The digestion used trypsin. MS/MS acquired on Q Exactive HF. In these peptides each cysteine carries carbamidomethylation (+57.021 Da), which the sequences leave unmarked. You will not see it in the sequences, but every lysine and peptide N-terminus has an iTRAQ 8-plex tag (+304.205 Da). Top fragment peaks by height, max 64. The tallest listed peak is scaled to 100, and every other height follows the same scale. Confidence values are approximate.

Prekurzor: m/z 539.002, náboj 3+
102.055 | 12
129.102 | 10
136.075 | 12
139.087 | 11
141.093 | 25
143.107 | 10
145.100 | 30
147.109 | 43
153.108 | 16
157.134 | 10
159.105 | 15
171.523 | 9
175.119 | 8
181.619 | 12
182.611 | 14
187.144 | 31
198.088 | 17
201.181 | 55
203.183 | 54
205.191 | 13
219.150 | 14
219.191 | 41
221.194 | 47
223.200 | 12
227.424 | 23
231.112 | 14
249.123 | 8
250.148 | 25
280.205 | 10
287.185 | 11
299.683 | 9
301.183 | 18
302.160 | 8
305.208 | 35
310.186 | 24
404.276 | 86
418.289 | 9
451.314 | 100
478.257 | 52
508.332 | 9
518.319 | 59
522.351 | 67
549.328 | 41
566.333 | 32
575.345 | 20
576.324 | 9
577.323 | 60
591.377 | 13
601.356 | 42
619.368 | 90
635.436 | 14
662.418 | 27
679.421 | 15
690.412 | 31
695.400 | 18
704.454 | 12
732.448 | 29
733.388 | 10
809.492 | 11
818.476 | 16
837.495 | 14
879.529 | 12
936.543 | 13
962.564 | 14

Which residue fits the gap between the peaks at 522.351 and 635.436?
The observed gap, 113.085, agrees with the residue mass of leucine or isoleucine (L/I), 113.084.

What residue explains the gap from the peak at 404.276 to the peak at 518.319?
gap=114.043; residue=asparagine (N); residue mass=114.043

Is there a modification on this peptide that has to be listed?
Nope.

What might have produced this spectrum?
VNTLFTLAK
Confidence in the match: secure

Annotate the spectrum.
451.314 is y(1), 619.368 is b(3), 404.276 is b(1), 522.351 is y(2), 518.319 is b(2), 601.356 is b(3)-18, 305.208 is tag ion, 732.448 is b(4), 635.436 is y(3), 962.564 is b(6)-18, 591.377 is a(3), 704.454 is a(4)

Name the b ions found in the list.
b1, b2, b3 and b4.

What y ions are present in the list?
y1, y2 and y3.

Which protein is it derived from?
Intraflagellar transport protein 122 homolog (IFT122, A0A8C2XZ69), residues 996 to 1004.

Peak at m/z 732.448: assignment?
The identity of the m/z 732.448 peak is b(4): the first 4 residues (VNTL), charge 1+.